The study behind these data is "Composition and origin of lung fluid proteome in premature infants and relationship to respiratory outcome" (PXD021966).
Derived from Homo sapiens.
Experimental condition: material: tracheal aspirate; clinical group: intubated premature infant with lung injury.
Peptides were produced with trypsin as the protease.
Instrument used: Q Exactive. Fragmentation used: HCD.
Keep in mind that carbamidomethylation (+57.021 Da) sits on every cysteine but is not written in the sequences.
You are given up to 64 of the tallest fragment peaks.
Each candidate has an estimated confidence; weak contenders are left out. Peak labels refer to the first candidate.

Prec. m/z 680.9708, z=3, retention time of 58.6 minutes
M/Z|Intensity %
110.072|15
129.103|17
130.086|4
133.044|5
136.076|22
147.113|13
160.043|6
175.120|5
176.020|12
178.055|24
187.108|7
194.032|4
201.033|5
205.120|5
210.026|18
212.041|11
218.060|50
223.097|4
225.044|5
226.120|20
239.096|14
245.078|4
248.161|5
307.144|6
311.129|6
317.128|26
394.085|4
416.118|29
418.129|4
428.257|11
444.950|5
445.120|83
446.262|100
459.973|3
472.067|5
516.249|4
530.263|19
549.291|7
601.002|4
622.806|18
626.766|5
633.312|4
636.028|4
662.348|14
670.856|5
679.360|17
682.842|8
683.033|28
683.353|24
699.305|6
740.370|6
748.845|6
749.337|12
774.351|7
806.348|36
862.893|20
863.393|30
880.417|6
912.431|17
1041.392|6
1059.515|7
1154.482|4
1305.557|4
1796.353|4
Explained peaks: y1-18 = 129.10, y1-17 = 130.09, imm(C(cam)) = 133.04, y1 = 147.11, b2 = 218.06, y2 = 307.14, b3 = 317.13, y12^2+ = 699.31, y13^2+ = 748.85, y14-64^2+ = 774.35, y14^2+ = 806.35, y15^2+ = 862.89, y15^2+ iso1 = 863.39, y16^2+ = 912.43
Best candidate: GCVLDVCM[+15.9949]GGGDRDILCK
Assignment confidence: fairly high
Modifications: oxidation on M8 | Elemental formula: C80H137N25O29S4 | Precursor error: +0.4 ppm | Protein: IgGFc-binding protein (FCGBP, Q9Y6R7) | Observed mass: 2039.891 Da | Stretches of unproven order: G1-C2, C7-L16